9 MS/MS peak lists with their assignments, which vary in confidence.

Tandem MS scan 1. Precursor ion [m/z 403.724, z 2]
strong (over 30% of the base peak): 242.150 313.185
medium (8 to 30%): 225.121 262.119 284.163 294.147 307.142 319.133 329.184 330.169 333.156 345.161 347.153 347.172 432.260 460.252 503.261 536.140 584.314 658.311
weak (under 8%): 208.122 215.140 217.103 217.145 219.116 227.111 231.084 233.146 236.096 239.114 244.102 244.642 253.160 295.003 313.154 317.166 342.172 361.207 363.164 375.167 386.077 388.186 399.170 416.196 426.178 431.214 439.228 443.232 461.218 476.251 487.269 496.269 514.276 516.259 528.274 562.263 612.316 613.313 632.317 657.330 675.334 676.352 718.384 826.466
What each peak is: y2 (233.15) | b2 (242.15) | b3 (313.19) | b4 (460.25) | b6 (675.33) | y2-H2O (215.14) | y3-H2O (329.18) | y3-NH3 (330.17) | y4-H2O (476.25) | b2-NH3 (225.12) | b4-NH3 (443.23) | b6-H2O (657.33) | b6-NH3 (658.31) | a4 (432.26) | internal FN (262.12) | internal AFN (333.16) | internal FNT (363.16)
Ranking:
- IQAFNTL (prob. 85%)
- none of these (prob. 15%)
Chemical formula: C37H59N9O11 | Calculated monoisotopic mass: 805.4334 Da

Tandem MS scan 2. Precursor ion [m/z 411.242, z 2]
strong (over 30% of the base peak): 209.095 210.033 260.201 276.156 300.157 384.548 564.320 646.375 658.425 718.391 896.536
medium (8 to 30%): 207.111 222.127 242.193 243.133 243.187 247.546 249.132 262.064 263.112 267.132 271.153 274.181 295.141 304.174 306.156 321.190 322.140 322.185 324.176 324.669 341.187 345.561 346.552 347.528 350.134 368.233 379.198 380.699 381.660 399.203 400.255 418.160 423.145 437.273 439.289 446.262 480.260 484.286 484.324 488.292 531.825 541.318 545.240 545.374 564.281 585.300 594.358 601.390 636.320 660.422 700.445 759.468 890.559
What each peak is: y2 (260.20) | y5 (601.39) | y6 (658.43) | b3 (350.13) | a3 (322.14)
Ranking:
- YGELVLK (prob. 90%)
Chemical formula: C39H64N8O11 | Calculated monoisotopic mass: 820.4695 Da

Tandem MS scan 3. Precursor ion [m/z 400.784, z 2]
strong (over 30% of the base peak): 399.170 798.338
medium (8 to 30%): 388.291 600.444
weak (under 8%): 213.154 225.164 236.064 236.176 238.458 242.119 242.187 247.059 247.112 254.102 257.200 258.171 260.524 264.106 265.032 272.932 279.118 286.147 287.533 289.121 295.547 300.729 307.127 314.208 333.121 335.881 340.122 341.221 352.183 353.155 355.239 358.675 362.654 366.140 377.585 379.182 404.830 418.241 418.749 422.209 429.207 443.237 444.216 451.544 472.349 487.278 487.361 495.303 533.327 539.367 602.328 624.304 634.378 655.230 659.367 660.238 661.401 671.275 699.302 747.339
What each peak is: y3 (388.29) | y4 (487.36) | y5 (600.44) | y5++ (300.73) | b3 (314.21)
Ranking:
- SLLVLKK (prob. 70%)
- none of these (prob. 30%)

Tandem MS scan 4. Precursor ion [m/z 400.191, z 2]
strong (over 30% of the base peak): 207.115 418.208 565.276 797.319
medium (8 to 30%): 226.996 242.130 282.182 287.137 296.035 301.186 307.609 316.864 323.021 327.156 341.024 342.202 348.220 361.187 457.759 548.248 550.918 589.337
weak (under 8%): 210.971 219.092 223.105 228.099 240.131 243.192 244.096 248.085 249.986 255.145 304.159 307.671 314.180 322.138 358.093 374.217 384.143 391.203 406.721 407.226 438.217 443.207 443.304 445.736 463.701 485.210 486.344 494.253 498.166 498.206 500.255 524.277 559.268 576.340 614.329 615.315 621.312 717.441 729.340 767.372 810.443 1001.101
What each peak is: y2 (304.16) | y3 (361.19) | y4 (418.21) | y5 (565.28) | y2-NH3 (287.14) | y5-NH3 (548.25) | a2 (207.12)
Ranking:
- SFFGGER (prob. 95%)
Chemical formula: C36H50N10O11 | Calculated monoisotopic mass: 798.3661 Da

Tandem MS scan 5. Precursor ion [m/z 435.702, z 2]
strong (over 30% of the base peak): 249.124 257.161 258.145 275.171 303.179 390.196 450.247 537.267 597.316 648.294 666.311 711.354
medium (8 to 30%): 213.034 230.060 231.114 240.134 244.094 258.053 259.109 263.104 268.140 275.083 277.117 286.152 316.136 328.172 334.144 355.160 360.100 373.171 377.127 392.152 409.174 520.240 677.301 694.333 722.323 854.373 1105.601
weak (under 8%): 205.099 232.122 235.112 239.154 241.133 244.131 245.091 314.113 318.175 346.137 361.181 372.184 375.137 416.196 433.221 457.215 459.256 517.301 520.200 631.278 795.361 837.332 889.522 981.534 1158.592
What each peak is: y2 (275.17) | y3 (390.20) | y4 (537.27) | y5 (666.31) | b2 (205.10) | b3 (334.14) | y2-H2O (257.16) | y2-NH3 (258.15) | y3-H2O (372.18) | y3-NH3 (373.17) | y4-NH3 (520.24) | y5-H2O (648.29) | y6-H2O (795.36) | internal DQ (244.09) | internal FE-CO (249.12) | internal FE-H2O (259.11) | internal FD (263.10) | internal FE (277.12)
Ranking:
- GFEFDQK (prob. 95%)
Chemical formula: C40H55N9O13 | Calculated monoisotopic mass: 869.3919 Da

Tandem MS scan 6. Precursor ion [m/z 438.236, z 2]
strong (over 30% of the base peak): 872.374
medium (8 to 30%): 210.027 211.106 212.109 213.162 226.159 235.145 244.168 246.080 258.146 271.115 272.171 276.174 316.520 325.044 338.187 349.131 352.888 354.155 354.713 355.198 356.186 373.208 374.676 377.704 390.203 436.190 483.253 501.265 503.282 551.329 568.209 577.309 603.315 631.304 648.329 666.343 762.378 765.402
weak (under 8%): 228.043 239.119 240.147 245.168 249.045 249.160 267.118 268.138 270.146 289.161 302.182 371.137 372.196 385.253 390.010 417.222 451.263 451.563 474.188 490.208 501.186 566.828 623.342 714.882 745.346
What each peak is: y2 (244.17) | y3 (373.21) | y4 (501.27) | y5 (648.33) | y6 (762.38) | y3-H2O (355.20) | y3-NH3 (356.19) | y4-H2O (483.25) | y5-NH3 (631.30) | y6-NH3 (745.35) | b2-NH3 (211.11)
Ranking:
- LNFQEPK (prob. 99%)
Chemical formula: C40H62N10O12 | Calculated monoisotopic mass: 874.4549 Da

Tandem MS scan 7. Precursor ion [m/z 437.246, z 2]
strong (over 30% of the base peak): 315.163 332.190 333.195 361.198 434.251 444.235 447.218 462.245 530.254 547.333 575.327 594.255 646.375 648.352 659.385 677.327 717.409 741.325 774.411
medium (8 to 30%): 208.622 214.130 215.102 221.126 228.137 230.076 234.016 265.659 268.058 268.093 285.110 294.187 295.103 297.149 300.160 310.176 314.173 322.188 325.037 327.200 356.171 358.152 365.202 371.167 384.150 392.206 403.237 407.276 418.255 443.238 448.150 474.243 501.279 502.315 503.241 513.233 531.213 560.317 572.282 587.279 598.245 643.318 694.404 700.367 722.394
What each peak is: y2 (333.20) | y4 (560.32) | y5 (659.39) | y6 (774.41) | b2 (215.10) | b3 (314.17) | y3-H2O (443.24)
Ranking:
- VDVVQWK (prob. 90%)
Chemical formula: C41H64N10O11 | Calculated monoisotopic mass: 872.4756 Da

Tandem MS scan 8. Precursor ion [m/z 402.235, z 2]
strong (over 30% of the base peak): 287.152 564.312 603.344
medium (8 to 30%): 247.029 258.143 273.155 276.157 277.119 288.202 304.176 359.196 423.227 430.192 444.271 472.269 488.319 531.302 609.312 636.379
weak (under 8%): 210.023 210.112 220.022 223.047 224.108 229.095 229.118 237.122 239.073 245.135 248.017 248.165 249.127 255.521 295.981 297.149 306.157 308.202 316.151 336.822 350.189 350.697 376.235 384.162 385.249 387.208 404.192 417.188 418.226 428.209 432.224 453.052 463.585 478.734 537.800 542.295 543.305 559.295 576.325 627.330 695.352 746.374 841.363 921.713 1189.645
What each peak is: none made
Ranking: unassigned

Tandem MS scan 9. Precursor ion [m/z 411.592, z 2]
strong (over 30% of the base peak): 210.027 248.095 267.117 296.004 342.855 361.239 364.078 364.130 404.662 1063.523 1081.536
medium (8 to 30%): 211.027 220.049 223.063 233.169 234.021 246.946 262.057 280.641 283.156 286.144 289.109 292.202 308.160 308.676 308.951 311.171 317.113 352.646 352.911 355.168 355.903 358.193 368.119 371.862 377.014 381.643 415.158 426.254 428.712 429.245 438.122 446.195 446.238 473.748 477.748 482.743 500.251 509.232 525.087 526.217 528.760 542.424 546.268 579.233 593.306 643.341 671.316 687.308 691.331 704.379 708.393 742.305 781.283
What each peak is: none made
Ranking: not identified

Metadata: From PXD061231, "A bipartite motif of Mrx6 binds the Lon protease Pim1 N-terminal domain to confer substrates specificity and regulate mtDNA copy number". Sample: Saccharomyces cerevisiae. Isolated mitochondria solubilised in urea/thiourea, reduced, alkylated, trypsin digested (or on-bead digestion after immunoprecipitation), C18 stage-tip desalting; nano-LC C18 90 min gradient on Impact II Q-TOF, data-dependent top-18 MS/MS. Sample conditions: material: mitochondria. Protease used: trypsin. The experiment used impact II as its mass spectrometer. The peak lists were processed by MaxQuant, which moves fragments of known charge to their 1+ m/z.